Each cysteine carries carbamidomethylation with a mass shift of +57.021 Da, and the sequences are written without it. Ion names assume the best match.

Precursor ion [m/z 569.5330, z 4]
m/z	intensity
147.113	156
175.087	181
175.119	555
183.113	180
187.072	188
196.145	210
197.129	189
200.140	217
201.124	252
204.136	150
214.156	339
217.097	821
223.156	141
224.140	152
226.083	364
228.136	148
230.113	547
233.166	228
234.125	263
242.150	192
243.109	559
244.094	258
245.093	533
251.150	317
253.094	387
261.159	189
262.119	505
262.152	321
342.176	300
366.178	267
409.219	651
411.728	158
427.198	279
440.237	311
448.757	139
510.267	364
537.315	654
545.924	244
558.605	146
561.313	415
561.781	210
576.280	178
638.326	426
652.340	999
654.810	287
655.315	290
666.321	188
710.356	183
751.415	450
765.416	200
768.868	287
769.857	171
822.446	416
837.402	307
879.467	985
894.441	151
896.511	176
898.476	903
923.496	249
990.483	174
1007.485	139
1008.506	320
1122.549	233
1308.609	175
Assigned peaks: y5 = 652.340, y8 = 879.467, y4 = 537.315, y3 = 409.219, internal NQ = 243.109, y1 = 175.119, b2-NH3 = 245.093, b2 = 262.119, y7 = 822.446, internal HD = 253.094, internal EN-H2O = 226.083, y2 = 262.152, y9 = 1008.506, internal LH = 251.150, y8++ = 440.237, y15++ = 837.402, internal NQV = 342.176, y12++ isotope = 655.315, y12++ = 654.810, y14++ = 768.868, internal LHD = 366.178, a2 = 234.125, internal EN = 244.094, y10 = 1122.549, internal QV-CO = 200.140, y10++ = 561.781, y6 = 765.416, internal GE = 187.072, y12 = 1308.609, y9-H2O = 990.483, y7++ = 411.728, internal QV = 228.136, y15+++ = 558.605, internal LH-CO = 223.156, b18++ = 1007.485
Sequence: FNQVLHDIGENEGGIDKFSR
Certainty: secure
Competing matches: nothing close
Modifications: none | Formula: C99H151N29O33 | Theoretical neutral mass: 2274.1029 Da | Mass error: -0.0 ppm | Share of listed intensity explained: 60% | Bonds covered: 14 of 19 | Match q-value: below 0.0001 | Protein: 1,4-alpha-glucan branching enzyme (Gbe1, A0A0G2JTB2) | Organism: Rattus norvegicus | Observed mass: 2274.103 Da | Order not shown by the fragments: F1-N2, Q3-L5, D7-I8, G9-E10

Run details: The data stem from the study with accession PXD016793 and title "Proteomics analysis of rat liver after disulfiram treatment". The sample was taken from Rattus norvegicus. Recorded for this sample: strain: Sprague-Dawley; material: liver; treatment: disulfiram; dose: 100 mg/kg body weight; medium: standard diet; time: 12 weeks. Peptides were produced with trypsin as the protease. Acquisition details: instrument Q Exactive, fragmentation HCD.